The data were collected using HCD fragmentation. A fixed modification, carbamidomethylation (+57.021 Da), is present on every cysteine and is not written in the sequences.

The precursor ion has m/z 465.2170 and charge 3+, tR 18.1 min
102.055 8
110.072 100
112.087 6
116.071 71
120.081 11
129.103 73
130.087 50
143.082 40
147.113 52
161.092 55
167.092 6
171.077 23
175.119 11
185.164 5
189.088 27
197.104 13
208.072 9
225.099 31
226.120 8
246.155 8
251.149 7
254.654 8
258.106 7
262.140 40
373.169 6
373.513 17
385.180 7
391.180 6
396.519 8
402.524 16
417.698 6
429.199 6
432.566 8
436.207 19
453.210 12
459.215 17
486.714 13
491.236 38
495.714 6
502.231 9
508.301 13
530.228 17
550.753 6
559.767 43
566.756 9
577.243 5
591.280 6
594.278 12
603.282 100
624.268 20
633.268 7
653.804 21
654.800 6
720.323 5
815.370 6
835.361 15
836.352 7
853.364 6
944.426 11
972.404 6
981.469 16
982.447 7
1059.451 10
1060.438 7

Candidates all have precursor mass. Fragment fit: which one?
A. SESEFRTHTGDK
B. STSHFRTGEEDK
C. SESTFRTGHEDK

Answer: B, STSHFRTGEEDK.

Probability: 99%
Interpreted peaks: y1 +K at 147.11 | y2 +D at 262.14 | y3 +E at 391.18 | y5 +GE at 577.24 | y7++ +RT at 417.70 | y8 +F at 981.47 | y8++ at 491.24 | y9++ +H at 559.77 | y9+++ at 373.51 | y10++ +S at 603.28 | y10+++ at 402.52 | y11++ +T at 653.80 | y11+++ at 436.21 | b2 +ST at 189.09 | b9++ at 502.23 | b10++ +E at 566.76 | b11++ +D at 624.27 | y1-H2O at 129.10 | y1-NH3 at 130.09 | y3-H2O at 373.17 | y9-H2O++ at 550.75 | y10-H2O++ at 594.28 | b2-H2O at 171.08 | b3-H2O at 258.11 | b8-NH3++ at 429.20 | a2 at 161.09 | parent-H2O+++ at 459.22 | internal SH-CO at 197.10 | internal SH at 225.10 | E immonium at 102.06 | H immonium at 110.07 | R-NH3 immonium at 112.09 | F immonium at 120.08